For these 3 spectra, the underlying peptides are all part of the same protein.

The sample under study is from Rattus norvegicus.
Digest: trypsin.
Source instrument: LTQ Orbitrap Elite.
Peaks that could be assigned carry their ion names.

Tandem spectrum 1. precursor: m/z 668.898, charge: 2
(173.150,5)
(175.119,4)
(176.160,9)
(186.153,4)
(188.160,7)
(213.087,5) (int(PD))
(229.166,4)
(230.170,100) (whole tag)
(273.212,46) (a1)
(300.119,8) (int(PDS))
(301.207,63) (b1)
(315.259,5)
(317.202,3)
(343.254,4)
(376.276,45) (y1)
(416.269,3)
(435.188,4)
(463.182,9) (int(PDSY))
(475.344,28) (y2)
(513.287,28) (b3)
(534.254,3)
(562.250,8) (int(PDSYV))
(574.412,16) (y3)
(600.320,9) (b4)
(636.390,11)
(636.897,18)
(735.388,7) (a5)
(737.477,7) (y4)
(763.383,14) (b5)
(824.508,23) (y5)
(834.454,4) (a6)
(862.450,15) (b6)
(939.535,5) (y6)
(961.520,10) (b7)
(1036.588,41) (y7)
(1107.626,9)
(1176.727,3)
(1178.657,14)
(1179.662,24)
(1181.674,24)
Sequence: (+229.16)-APDSYVVK(+229.16)
P(correct): 0.99

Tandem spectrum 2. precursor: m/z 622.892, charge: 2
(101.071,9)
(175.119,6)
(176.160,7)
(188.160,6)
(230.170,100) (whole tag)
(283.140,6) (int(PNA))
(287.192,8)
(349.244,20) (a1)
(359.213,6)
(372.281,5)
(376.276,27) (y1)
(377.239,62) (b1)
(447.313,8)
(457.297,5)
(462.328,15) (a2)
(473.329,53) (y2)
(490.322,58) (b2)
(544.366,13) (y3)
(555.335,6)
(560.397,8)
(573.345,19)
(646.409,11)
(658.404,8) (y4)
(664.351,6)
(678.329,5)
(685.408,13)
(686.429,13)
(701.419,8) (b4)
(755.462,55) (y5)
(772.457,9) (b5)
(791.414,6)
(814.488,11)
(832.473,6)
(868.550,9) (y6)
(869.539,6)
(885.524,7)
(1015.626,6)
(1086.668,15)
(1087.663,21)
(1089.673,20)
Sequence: (+229.16)-FLPNAPK(+229.16)
P(correct): 0.99

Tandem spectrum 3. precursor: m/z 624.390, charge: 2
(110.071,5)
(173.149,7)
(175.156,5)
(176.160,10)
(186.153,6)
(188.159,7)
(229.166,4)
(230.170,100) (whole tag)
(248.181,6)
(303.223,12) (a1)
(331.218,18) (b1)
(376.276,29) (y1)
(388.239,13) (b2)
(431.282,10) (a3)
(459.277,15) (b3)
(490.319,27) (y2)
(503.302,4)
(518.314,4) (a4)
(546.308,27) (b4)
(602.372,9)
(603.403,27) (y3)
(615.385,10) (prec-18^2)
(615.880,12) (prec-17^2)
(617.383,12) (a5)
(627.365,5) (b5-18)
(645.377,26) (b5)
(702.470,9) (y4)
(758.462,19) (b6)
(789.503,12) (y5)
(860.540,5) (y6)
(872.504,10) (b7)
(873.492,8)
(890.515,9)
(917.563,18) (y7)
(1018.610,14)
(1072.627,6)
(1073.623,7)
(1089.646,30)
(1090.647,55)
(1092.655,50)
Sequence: (+229.16)-TGASVLNK(+229.16)
P(correct): 0.99

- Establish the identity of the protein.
  ATP-dependent RNA helicase DDX1 (Ddx1, Q641Y8).

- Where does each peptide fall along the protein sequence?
  TGASVLNK (83-90), APDSYVVK (261-268), FLPNAPK (282-288).

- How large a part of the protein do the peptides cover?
  Out of 740 residues, 23; that is 3%.